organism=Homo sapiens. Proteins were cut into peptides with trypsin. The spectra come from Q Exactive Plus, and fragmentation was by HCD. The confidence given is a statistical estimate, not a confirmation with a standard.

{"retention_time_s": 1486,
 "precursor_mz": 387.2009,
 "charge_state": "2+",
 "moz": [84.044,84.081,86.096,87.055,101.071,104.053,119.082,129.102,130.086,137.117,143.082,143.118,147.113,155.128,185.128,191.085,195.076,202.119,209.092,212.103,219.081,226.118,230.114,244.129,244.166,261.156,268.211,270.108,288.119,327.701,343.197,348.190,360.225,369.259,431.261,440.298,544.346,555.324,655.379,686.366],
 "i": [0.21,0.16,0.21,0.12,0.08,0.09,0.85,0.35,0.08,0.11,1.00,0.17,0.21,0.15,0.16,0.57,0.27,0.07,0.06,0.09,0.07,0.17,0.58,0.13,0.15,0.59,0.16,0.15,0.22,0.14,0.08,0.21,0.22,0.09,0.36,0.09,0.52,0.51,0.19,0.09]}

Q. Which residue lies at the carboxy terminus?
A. Lysine, symbol K.

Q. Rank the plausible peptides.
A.
1. SMDATLK(+8.01) - 99%

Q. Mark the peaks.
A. 86.096 imm L/I; 104.053 imm M; 137.117 y1-H2O; 155.128 y1; 191.085 a2; 219.081 b2; 268.211 y2; 270.108 int DAT-H2O; 288.119 int DAT; 369.259 y3; 440.298 y4; 555.324 y5; 686.366 y6

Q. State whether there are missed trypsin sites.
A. None were missed.

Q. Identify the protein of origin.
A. Charged multivesicular body protein 1b (CHMP1B, Q7LBR1), residues 98 to 104.

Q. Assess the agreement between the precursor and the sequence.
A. The expected m/z is 387.2013, making the error -1.0 ppm.

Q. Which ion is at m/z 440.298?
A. Identity of m/z 440.298: y4 - the last 4 residues (ATLK), charge 1+.